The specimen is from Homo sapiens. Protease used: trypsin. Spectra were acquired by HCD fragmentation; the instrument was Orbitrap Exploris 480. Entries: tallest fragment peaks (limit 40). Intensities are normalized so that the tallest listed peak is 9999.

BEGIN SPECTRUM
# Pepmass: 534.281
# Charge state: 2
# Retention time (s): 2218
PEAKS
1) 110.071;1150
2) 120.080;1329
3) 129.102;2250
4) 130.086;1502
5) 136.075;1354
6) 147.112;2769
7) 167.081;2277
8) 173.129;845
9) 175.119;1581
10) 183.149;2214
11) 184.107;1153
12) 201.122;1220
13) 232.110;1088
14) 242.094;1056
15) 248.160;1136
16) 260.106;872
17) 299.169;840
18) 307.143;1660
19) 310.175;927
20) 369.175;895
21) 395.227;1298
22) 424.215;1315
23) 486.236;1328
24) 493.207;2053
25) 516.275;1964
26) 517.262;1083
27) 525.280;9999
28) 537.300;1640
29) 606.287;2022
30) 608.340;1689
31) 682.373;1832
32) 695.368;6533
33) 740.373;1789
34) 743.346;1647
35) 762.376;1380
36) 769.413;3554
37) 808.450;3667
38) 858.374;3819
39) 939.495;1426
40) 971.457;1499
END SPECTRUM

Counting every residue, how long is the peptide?
9 residues long.

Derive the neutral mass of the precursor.
Neutral mass = 2 × (m/z − 1.00728) = 1066.547 Da.

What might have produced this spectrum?
QMLSALNYK
Posterior probability: 99%

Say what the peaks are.
129.10 → y1-H2O
130.09 → y1-NH3
136.08 → immonium Y
147.11 → y1
173.13 → int LS-CO
201.12 → int LS
232.11 → a2
242.09 → b2-H2O
260.11 → b2
299.17 → int ALN
310.18 → y2
424.22 → y3
525.28 → precursor-H2O++
537.30 → y4
608.34 → y5
695.37 → y6
740.37 → b7-H2O
808.45 → y7
939.50 → y8

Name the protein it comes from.
Protein mono-ADP-ribosyltransferase PARP14 (PARP14, Q460N5), residues 591 to 599.